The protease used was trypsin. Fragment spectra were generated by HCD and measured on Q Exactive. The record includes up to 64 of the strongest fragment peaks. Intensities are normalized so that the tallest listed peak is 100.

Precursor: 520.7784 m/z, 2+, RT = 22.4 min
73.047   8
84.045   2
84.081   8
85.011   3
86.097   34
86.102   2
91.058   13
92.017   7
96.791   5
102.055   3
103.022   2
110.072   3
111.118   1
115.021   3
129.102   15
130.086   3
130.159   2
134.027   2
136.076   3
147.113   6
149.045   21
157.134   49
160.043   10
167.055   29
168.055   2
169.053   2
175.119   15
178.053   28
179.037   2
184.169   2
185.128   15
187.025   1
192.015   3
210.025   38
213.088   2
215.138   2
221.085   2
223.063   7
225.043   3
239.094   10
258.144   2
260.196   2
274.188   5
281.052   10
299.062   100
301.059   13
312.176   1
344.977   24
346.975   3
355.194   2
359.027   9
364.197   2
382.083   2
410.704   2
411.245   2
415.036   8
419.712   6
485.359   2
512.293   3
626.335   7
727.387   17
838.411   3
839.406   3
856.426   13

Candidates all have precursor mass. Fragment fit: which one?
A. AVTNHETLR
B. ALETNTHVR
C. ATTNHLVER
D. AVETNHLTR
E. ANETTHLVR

Selected: B, ALETNTHVR.

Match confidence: 0.99
Fragment annotation: [(175.119, "y1+ +R"), (274.188, "y2+ +V"), (411.245, "y3+ +H"), (512.293, "y4+ +T"), (626.335, "y5+ +N"), (727.387, "y6+ +T"), (364.197, "y6++"), (856.426, "y7+ +E"), (185.128, "b2+ +AL"), (355.194, "y6-H2O++"), (838.411, "y7-H2O+"), (839.406, "y7-NH3+"), (419.712, "y7-H2O++"), (157.134, "a2+"), (84.045, "immonium E-H2O"), (86.097, "immonium L/I"), (102.055, "immonium E"), (110.072, "immonium H")]